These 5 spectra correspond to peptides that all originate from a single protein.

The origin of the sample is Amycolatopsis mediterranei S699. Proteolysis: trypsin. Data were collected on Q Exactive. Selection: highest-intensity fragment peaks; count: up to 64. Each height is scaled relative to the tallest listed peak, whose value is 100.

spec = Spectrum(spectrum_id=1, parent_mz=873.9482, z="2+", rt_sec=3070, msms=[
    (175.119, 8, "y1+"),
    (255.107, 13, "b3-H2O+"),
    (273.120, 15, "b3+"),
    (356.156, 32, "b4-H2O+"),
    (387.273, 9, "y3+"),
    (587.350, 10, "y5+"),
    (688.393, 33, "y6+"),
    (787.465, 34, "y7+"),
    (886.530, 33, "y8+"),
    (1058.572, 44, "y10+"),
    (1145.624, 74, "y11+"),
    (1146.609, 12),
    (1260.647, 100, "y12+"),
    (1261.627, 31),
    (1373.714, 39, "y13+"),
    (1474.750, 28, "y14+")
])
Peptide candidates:
1. NGTTLDSGDVVTAELVR (99%)

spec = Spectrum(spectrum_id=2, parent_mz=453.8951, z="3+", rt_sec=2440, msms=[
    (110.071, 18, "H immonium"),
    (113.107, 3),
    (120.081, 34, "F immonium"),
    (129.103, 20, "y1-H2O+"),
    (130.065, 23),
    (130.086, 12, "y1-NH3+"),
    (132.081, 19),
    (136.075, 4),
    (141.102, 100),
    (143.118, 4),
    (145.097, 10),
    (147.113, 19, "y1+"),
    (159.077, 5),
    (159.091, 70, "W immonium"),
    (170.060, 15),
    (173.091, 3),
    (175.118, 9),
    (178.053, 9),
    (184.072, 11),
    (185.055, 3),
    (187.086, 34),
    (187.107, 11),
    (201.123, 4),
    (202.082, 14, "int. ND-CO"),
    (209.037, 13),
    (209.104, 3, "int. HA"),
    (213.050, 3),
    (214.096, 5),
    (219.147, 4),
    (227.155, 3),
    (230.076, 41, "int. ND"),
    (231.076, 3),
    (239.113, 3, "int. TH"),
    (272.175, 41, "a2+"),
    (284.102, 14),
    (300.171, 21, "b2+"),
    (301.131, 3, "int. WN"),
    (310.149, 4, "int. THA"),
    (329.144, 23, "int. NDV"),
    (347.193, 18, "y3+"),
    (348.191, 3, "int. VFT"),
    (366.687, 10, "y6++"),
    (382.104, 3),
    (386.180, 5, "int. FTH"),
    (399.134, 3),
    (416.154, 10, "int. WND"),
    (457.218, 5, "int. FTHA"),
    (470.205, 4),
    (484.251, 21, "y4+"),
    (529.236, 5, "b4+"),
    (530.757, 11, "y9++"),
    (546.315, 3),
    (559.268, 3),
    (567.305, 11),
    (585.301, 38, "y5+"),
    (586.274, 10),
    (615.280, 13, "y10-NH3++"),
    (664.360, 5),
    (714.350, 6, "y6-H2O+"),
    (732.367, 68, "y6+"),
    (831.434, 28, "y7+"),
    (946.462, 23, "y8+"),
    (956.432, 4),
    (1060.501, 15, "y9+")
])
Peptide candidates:
1. LWNDVFTHAEK (99%)

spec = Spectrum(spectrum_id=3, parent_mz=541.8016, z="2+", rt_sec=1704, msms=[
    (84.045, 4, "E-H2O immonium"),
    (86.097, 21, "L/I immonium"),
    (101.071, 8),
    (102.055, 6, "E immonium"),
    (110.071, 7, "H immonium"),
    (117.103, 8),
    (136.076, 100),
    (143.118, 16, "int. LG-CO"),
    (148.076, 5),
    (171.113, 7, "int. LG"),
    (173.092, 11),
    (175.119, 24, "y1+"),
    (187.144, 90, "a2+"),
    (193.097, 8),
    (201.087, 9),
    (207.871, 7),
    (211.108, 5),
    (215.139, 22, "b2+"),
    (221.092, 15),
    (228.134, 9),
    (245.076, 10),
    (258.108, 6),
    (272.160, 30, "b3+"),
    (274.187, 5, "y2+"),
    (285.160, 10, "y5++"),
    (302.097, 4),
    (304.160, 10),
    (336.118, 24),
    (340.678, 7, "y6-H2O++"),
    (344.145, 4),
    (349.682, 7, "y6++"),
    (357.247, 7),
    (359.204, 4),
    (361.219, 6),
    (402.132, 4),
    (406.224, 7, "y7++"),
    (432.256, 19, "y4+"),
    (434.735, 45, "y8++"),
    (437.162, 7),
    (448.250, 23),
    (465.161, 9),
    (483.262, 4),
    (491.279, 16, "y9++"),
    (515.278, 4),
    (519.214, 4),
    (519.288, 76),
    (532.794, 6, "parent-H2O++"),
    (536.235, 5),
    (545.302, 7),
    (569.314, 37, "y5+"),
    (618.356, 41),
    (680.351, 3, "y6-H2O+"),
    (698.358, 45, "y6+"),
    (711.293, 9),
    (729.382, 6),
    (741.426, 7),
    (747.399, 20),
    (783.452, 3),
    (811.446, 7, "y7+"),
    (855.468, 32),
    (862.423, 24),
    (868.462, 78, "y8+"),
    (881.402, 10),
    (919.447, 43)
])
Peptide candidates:
1. TLGIEHGTVR (99%)
Apparently also in the isolation window: YGDEVASSVR, 2+, precursor 541.76. Ions: b2+ 221.092, b3+ 336.118, y3+ 361.219, y4+ 448.250, b4+ 465.161, y5+ 519.288, y6+ 618.356, y7+ 747.399, y8+ 862.423, y9+ 919.447

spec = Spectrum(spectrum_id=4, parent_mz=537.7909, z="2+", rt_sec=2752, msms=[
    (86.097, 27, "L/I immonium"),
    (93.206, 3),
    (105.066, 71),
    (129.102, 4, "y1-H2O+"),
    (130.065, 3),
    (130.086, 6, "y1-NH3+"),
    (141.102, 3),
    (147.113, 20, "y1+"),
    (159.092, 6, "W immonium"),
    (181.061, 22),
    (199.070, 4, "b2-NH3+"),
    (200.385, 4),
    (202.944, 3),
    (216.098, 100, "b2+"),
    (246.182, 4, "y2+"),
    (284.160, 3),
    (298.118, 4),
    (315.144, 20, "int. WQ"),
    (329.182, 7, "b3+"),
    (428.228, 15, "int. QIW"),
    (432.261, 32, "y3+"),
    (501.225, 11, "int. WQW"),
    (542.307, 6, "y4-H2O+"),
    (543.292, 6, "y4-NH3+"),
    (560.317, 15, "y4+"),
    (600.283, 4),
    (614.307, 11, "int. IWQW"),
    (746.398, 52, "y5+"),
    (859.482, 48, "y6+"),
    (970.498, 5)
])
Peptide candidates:
1. SQIWQWVK (99%)

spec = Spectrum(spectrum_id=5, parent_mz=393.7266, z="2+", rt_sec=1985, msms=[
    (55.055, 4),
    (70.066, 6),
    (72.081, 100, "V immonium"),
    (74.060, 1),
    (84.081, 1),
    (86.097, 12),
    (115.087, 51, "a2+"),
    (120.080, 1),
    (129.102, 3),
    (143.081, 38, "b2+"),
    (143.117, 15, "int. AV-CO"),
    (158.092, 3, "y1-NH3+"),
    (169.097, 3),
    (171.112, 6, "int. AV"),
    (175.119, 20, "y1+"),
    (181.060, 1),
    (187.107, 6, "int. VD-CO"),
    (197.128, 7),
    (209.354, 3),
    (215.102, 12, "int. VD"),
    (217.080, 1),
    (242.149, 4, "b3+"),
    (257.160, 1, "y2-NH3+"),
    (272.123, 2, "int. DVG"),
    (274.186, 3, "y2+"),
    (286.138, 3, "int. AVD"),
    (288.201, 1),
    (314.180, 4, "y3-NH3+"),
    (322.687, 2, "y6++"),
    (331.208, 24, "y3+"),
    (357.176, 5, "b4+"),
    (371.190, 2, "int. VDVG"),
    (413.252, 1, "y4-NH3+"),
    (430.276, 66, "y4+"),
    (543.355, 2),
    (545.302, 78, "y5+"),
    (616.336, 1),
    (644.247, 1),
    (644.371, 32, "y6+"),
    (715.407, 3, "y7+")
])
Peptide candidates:
1. AAVDVGVR (99%)

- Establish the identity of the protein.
  Malate synthase (RAM_09695, A0A9R0NTN0).

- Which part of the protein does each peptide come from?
  LWNDVFTHAEK (219-229), TLGIEHGTVR (230-239), AAVDVGVR (417-424), SQIWQWVK (453-460), NGTTLDSGDVVTAELVR (461-477).

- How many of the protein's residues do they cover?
  10% (54 of 525 residues).